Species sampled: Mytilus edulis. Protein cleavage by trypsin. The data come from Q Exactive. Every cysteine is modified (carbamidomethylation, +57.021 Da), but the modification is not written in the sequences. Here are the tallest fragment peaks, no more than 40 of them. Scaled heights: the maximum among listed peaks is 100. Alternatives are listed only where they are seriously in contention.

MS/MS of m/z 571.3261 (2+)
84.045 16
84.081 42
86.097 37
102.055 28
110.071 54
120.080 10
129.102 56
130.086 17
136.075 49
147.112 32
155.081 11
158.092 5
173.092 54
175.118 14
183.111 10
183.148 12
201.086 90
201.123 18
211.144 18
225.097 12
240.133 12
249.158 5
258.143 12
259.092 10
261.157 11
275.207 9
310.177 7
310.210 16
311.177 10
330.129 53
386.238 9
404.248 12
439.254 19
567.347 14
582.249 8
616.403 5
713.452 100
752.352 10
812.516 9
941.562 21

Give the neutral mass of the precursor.
With 1.00728 as the proton mass, (m/z − 1.00728) × 2 = 1140.638 Da.

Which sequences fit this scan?
AEEVPLVEKK
Assignment confidence: very strong

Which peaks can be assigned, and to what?
84.045: E-H2O immonium | 84.081: K-NH3 immonium | 86.097: L/I immonium | 102.055: E immonium | 129.102: y1-H2O | 130.086: y1-NH3 | 147.112: y1 | 173.092: a2 | 183.148: int PL-CO | 201.086: b2 | 211.144: int PL | 240.133: int EK-H2O | 258.143: int EK | 259.092: int EE | 275.207: y2 | 310.210: int VPL | 330.129: b3 | 386.238: y3-H2O | 404.248: y3 | 439.254: int EVPL | 567.347: int PLVEK | 616.403: y5 | 713.452: y6 | 812.516: y7 | 941.562: y8

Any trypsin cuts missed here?
Yes, 1: after K9.

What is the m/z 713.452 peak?
Assignment for m/z 713.452: y6, i.e. the last 6 residues (PLVEKK), charge 1+.

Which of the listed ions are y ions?
y1, y2, y3, y5, y6, y7 and y8.